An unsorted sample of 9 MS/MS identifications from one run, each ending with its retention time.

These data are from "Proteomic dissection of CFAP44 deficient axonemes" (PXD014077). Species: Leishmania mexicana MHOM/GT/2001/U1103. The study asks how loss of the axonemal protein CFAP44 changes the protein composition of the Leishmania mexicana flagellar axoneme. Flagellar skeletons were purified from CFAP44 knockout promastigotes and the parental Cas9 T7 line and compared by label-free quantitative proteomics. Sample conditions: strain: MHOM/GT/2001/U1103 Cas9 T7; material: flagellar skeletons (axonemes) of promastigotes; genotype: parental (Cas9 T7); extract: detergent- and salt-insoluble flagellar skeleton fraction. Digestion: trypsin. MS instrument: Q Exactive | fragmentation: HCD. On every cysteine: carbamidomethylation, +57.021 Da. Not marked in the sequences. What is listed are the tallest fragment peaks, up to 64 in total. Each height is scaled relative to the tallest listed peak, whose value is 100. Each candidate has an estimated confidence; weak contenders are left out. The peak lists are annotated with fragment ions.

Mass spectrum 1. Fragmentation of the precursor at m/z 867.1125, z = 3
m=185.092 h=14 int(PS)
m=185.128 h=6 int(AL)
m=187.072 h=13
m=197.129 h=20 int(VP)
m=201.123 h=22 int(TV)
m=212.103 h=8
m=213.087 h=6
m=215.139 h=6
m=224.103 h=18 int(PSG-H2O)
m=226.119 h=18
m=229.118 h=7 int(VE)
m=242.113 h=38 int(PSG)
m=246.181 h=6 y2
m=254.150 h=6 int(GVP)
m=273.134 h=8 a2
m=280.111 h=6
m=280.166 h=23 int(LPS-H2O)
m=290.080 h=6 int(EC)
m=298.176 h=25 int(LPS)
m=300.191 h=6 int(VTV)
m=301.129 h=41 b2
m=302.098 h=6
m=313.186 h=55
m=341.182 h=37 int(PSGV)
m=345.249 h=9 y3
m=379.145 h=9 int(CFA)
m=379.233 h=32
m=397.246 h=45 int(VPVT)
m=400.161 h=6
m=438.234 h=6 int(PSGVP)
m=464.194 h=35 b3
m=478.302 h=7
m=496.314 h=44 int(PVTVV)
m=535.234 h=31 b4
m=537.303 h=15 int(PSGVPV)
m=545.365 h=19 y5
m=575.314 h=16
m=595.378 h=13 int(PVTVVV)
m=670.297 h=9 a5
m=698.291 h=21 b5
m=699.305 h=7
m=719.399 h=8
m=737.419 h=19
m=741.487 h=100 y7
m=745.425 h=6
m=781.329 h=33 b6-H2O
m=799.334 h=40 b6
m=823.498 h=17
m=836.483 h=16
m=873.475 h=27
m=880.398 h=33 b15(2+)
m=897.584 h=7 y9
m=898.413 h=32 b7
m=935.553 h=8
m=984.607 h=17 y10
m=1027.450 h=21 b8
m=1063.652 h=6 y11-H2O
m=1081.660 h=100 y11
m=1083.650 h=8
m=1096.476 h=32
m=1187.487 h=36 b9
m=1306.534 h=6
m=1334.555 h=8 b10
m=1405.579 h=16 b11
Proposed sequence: YHYAYTVECFALPSGVPVTVVVK
ID confidence: near certain, 99%
Other contenders: none
Eluted at 68.9 min

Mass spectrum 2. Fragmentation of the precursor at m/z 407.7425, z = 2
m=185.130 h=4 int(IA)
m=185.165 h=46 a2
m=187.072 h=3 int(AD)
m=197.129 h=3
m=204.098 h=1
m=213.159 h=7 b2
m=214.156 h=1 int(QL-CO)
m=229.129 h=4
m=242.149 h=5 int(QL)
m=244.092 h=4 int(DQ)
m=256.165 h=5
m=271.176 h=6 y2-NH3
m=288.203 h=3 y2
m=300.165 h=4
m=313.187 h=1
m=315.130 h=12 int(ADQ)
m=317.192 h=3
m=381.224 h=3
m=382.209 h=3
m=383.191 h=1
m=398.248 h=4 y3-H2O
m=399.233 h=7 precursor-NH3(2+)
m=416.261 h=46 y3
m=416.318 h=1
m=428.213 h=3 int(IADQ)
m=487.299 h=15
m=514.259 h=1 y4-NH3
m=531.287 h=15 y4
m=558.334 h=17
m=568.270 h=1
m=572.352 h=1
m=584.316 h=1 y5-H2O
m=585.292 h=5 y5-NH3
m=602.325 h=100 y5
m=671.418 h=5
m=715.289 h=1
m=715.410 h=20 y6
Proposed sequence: VIADQLR
ID confidence: near certain, 99%
Other contenders: none
Eluted at 26.1 min

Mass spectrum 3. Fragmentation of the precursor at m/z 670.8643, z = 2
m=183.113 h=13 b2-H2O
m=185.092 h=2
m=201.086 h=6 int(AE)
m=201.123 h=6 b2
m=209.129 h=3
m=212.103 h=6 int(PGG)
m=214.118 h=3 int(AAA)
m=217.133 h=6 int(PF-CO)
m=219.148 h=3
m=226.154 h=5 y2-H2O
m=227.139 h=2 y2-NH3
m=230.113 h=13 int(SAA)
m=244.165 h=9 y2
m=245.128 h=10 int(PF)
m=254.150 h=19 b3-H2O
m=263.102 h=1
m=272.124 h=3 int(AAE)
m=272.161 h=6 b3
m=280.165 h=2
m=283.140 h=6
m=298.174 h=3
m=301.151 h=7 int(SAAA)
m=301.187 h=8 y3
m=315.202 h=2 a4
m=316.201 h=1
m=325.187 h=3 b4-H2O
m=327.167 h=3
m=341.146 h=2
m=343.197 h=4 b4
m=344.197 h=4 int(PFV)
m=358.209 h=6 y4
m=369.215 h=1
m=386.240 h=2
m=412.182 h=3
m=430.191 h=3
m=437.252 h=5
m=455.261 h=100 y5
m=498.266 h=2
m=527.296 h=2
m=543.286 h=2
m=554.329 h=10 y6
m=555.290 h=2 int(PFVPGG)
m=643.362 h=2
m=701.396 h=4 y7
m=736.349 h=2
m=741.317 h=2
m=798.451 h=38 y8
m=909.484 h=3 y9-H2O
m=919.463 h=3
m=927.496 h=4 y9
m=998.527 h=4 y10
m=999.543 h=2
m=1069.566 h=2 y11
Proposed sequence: LSAAAEPFVPGGPK
ID confidence: near certain, 99%
Other contenders: none
Eluted at 44.3 min

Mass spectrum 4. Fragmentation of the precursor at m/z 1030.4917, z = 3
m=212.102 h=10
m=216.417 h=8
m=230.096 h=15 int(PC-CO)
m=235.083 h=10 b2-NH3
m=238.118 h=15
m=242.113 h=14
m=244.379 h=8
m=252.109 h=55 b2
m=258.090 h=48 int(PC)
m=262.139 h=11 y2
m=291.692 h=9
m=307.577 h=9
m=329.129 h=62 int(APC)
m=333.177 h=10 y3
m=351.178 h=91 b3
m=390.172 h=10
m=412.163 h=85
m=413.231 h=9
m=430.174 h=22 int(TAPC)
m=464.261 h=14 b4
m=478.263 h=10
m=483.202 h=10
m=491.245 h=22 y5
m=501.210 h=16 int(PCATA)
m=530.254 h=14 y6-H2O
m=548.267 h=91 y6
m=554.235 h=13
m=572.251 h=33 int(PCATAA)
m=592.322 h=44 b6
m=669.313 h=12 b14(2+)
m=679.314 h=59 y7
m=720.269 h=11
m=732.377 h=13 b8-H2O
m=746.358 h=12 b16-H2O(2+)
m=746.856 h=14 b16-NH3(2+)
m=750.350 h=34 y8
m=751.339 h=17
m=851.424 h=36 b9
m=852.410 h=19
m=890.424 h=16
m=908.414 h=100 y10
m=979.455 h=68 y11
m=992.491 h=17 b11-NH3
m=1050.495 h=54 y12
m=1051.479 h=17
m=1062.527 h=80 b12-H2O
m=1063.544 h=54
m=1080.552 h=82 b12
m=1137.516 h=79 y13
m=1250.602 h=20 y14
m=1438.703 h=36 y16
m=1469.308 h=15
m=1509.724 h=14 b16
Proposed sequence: NHVLGASATGTAPCATAASTLSAAGTAMGGTADK
ID confidence: near certain, 99%
Other contenders: none
Eluted at 48.0 min

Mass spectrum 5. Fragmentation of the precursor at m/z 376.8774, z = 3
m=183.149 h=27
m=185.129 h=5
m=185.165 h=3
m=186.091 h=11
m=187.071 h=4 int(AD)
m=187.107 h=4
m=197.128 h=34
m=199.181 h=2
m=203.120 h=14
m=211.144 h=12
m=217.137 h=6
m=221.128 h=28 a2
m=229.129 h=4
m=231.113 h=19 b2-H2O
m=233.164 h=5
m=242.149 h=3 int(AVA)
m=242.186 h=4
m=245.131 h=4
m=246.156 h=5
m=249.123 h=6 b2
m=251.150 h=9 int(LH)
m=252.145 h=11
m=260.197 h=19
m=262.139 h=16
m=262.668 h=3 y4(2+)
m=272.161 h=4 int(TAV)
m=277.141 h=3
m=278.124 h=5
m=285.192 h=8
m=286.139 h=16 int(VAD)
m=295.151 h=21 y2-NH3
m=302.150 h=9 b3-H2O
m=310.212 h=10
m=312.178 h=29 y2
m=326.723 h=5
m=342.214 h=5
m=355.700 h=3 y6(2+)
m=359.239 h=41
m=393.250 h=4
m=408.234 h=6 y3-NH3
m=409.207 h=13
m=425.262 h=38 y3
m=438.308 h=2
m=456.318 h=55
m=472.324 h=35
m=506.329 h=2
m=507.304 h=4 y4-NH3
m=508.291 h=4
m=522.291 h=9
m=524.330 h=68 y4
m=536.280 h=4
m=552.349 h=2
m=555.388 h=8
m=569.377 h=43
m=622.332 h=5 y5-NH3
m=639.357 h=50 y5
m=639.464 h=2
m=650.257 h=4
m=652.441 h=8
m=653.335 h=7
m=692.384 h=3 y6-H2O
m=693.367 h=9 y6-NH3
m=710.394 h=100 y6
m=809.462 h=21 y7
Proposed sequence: FTAVADVLHR
ID confidence: near certain, 99%
Other contenders: none
Further peaks fit a co-eluting peptide: VPVPVLK, 2+, precursor 376.26. Ions: b2 197.13, y2 260.20, b4 393.25, y4 456.32, y5 555.39, y6 652.44
Eluted at 41.5 min

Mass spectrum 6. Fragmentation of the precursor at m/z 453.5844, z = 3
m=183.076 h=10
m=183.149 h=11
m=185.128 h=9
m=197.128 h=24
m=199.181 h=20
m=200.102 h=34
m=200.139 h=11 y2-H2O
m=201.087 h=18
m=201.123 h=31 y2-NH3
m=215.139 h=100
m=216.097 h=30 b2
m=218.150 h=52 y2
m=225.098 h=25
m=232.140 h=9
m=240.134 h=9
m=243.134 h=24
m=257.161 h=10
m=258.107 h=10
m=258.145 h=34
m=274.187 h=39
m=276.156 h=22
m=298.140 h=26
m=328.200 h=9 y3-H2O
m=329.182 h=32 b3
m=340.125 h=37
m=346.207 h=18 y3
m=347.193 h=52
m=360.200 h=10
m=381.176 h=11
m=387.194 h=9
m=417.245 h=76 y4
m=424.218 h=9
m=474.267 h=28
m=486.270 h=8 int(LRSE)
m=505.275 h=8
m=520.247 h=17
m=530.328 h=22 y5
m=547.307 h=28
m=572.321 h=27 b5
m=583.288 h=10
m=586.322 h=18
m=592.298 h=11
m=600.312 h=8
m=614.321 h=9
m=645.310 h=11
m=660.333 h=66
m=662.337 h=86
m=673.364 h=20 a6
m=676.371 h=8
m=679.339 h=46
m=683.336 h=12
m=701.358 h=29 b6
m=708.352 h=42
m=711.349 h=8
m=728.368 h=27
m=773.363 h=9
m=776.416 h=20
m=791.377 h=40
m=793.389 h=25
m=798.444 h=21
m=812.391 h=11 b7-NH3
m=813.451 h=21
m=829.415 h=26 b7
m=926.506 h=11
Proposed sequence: TNLRSEQIAQAK
ID confidence: near certain, 99%
Other contenders: none
Eluted at 19.3 min

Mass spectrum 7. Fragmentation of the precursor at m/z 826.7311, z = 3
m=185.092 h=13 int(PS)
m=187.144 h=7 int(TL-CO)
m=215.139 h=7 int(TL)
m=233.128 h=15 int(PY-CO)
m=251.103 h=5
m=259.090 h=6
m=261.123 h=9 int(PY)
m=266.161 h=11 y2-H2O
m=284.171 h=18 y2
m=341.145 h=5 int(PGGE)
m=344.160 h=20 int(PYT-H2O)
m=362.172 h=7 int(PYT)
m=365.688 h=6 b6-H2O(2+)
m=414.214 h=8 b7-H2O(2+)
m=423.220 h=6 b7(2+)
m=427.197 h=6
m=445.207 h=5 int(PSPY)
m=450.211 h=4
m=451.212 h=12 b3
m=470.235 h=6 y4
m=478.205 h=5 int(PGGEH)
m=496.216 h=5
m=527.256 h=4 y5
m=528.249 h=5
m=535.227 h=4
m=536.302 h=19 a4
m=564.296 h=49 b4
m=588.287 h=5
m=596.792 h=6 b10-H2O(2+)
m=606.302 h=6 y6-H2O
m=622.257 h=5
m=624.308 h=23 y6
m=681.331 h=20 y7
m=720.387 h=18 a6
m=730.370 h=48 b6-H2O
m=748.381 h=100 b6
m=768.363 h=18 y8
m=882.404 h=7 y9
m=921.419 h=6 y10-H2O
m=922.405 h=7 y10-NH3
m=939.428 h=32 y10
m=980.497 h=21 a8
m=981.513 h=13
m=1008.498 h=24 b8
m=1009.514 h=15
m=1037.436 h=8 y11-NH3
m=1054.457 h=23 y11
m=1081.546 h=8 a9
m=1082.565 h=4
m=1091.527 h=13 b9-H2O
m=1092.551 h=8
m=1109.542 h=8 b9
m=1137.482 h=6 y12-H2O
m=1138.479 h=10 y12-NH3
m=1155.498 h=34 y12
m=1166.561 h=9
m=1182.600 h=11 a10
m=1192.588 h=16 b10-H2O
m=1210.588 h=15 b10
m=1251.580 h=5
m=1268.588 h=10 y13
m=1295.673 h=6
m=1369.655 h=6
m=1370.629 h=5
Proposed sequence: RYMLPSPYTTLTDGNSGPGGEHK
ID confidence: near certain, 99%
Other contenders: none
Eluted at 46.6 min

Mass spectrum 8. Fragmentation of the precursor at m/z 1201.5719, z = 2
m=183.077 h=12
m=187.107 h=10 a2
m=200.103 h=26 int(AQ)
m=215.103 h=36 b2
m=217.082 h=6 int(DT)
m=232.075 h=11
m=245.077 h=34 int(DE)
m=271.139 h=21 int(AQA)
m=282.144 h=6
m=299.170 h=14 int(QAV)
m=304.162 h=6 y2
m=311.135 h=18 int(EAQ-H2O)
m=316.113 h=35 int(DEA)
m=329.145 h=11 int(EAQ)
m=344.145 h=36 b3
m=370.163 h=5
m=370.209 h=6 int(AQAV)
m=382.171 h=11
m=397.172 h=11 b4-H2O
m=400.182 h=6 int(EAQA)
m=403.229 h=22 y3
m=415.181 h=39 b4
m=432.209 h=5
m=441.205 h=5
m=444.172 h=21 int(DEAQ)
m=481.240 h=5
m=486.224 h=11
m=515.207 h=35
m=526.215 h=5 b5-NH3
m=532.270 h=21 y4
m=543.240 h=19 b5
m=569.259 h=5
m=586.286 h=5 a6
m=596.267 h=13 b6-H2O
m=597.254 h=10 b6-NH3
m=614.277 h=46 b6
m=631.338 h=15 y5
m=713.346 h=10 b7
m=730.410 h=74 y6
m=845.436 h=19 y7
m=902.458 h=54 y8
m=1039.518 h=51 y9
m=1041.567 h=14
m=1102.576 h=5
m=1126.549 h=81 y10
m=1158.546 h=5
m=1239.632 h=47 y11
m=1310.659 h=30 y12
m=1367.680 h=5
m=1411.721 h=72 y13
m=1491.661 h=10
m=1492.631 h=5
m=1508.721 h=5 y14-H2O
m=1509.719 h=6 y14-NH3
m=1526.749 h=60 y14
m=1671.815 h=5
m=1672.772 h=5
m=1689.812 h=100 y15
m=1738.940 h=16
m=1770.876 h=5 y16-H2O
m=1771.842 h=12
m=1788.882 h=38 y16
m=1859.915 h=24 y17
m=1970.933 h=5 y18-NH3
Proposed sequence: VDEAQAVYDTALSHGDVVEVER
ID confidence: very likely, 90%
Other contenders: none
Eluted at 54.5 min

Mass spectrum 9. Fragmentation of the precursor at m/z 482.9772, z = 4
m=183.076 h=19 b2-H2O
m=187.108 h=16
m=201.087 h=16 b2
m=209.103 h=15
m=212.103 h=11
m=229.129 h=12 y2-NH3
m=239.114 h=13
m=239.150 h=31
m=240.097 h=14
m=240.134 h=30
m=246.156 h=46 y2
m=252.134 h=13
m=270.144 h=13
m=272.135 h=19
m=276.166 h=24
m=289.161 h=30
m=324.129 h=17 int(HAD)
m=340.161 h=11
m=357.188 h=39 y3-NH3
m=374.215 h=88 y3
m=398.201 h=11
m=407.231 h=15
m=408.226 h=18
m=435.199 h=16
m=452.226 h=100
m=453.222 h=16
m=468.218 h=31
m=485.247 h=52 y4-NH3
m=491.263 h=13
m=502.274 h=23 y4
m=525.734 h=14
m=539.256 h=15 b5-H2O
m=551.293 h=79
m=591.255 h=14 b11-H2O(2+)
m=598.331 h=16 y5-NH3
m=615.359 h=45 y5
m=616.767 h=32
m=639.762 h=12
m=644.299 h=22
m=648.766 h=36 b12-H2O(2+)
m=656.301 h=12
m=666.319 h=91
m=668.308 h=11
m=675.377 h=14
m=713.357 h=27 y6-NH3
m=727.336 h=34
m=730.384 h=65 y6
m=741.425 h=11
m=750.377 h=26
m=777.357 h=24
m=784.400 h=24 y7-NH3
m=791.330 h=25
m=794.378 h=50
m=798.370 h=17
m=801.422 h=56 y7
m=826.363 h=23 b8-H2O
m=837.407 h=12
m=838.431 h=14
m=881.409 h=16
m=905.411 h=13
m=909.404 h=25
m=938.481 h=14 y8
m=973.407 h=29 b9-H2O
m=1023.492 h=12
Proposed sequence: EAAERESAM(+15.99)HADLQQAR
ID confidence: near certain, 99%
Other contenders: none
Eluted at 16.5 min